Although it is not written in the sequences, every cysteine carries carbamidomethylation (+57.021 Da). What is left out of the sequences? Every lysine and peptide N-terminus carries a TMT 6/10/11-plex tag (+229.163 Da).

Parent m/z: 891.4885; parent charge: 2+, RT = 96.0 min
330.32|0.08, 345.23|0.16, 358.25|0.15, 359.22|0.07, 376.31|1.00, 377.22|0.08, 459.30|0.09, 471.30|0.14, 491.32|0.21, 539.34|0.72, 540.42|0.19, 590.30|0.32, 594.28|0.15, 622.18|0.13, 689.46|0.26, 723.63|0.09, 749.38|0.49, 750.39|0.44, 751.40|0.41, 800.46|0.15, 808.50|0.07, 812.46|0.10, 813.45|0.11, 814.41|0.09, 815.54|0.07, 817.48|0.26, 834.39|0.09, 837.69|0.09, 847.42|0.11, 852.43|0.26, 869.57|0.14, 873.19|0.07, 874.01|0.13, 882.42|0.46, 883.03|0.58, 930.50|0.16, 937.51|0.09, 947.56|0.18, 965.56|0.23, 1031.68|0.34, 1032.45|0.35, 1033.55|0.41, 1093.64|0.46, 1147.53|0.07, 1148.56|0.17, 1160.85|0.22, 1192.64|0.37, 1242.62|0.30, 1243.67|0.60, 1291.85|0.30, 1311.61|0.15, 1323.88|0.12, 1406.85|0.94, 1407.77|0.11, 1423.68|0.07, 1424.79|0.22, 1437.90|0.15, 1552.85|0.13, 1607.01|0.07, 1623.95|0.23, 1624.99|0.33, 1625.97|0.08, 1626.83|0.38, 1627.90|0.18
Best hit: DNYETLQVVDK 99%
Modified residues: only the fixed ones
Chemical formula: C73[13C]8H130N16[15N]2O26
Error: +0.7 ppm
Matched intensity: 48%
Bond coverage: 10 of 10
Protein: Rho-related protein rac1A (PAPYR_7226, A0ABQ8UJ44)
Termini: one end was not made by the enzyme
Matched peaks:
330.32|0.08 none, 345.23|0.16 b1, 358.25|0.15 y1-18, 359.22|0.07 none, 376.31|1.00 y1, 377.22|0.08 y1 iso1, 459.30|0.09 b2, 471.30|0.14 none, 491.32|0.21 y2, 539.34|0.72 none, 540.42|0.19 none, 590.30|0.32 y3, 594.28|0.15 a3, 622.18|0.13 none, 689.46|0.26 y4, 723.63|0.09 none, 749.38|0.49 none, 750.39|0.44 none, 751.40|0.41 none, 800.46|0.15 y5-17, 808.50|0.07 none, 812.46|0.10 none, 813.45|0.11 none, 814.41|0.09 none, 815.54|0.07 none, 817.48|0.26 y5, 834.39|0.09 b5-18, 837.69|0.09 none, 847.42|0.11 none, 852.43|0.26 b5, 869.57|0.14 none, 873.19|0.07 none, 874.01|0.13 none, 882.42|0.46 precursor-18^2, 883.03|0.58 none, 930.50|0.16 y6, 937.51|0.09 a6, 947.56|0.18 b6-18, 965.56|0.23 b6, 1031.68|0.34 y7, 1032.45|0.35 none, 1033.55|0.41 none, 1093.64|0.46 b7, 1147.53|0.07 none, 1148.56|0.17 none, 1160.85|0.22 y8, 1192.64|0.37 b8, 1242.62|0.30 none, 1243.67|0.60 none, 1291.85|0.30 b9, 1311.61|0.15 none, 1323.88|0.12 y9, 1406.85|0.94 b10, 1407.77|0.11 b10 iso1, 1423.68|0.07 none, 1424.79|0.22 none, 1437.90|0.15 y10, 1552.85|0.13 none, 1607.01|0.07 none, 1623.95|0.23 none, 1624.99|0.33 none, 1625.97|0.08 none, 1626.83|0.38 none, 1627.90|0.18 none

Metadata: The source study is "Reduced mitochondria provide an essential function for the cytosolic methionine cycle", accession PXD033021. Sample from Paratrimastix pyriformis. Conditions of this sample: material: cells; tmt channels: differential centrifugation subcellular fractions (LOPIT). Proteins were cut into peptides with trypsin. The spectra come from Orbitrap Fusion, and fragmentation was by CID. Expect fragment mass errors of up to 0.5 m/z.